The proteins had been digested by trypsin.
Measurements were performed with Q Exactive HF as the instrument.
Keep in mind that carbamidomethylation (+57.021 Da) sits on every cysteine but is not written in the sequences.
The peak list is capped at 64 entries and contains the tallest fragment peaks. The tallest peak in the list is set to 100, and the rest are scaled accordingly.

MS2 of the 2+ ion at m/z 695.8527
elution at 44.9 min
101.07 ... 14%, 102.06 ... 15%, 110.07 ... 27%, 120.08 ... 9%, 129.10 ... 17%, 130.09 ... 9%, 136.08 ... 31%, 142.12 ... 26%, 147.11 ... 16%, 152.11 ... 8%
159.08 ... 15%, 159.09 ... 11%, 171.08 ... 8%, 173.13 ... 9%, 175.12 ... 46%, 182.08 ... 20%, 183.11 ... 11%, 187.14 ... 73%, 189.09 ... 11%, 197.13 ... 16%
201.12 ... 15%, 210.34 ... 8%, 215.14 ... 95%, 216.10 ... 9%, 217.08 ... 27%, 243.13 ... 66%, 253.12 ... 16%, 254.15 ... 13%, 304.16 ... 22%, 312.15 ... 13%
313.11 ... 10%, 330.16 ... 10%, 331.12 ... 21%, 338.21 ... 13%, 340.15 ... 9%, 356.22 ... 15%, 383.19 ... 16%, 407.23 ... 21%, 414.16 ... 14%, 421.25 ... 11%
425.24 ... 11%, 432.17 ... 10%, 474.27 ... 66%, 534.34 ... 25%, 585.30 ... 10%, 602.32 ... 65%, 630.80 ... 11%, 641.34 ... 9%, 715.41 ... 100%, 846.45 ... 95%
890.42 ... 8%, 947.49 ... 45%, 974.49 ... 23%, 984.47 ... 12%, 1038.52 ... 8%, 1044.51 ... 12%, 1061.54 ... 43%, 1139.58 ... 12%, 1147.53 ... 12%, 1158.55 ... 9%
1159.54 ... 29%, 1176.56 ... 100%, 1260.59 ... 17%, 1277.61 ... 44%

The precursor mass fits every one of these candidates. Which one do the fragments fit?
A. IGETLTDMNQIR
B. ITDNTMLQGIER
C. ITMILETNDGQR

It's B: ITDNTMLQGIER.

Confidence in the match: almost certain
Fragment ions: y1 = 175.12, y2 = 304.16, y4 = 474.27, y5 = 602.32, y6 = 715.41, y7 = 846.45, y8 = 947.49, y9 = 1061.54, y10 = 1176.56, y11 = 1277.61, b2 = 215.14, b3 = 330.16, y5-NH3 = 585.30, y9-NH3 = 1044.51, y10-H2O = 1158.55, y10-NH3 = 1159.54, y11-NH3 = 1260.59, y11-NH3²⁺ = 630.80, b2-H2O = 197.13, b3-H2O = 312.15, a2 = 187.14, internal TD-CO = 189.09, internal NT = 216.10, internal TD = 217.08, internal IE = 243.13, internal TDN-H2O = 313.11, internal TDN = 331.12, internal TDNT = 432.17, immonium Q = 101.07, immonium E = 102.06